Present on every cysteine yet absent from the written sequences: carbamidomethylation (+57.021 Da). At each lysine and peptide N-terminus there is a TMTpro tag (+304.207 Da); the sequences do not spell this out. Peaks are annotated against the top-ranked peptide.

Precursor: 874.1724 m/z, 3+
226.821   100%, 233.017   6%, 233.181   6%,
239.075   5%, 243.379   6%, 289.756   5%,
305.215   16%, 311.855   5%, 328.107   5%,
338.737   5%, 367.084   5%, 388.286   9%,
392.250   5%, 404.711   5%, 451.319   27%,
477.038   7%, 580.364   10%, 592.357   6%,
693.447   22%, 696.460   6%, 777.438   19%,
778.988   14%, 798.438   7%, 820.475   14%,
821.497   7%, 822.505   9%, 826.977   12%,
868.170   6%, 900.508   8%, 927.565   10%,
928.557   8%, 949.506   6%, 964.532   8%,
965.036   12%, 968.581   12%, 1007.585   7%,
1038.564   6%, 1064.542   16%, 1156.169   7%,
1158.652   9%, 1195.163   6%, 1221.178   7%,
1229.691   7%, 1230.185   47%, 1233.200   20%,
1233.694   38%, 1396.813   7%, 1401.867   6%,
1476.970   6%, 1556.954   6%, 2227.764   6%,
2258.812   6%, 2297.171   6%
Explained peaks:
y1+	451.319
y2+	580.364
y3+	693.447
y4+	821.497
y5+	968.581
y8+	1556.954
y8++	778.988
b1+	392.250
b3+	592.357
b5+	820.475
b6+	949.506
b7+	1064.542
b9++	777.438
b10++	826.977
b11++	900.508
b12++	964.532
parent-H2O+++	868.170
whole tag	305.215
b12++ 13C	965.036
Candidate: SSLLDEDGKVFQLEK (very strong)
Modifications: only the fixed ones | Molecular formula: C99[13C]21H197N21[15N]6O36 | Theoretical neutral mass: 2619.4941 Da | Share of listed intensity explained: 36% | Cleavages seen: 11 of 14 | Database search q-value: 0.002 | Source protein: Probable signale peptide (Bd2606, Q6MK10) | Protein's organism: Bdellovibrio bacteriovorus | Specificity: one end was not made by the enzyme | Order not fixed by the main ion series: S2-L3, L4-D5, G8-K9

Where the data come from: The protease here was trypsin. Data were collected on Orbitrap Fusion Lumos.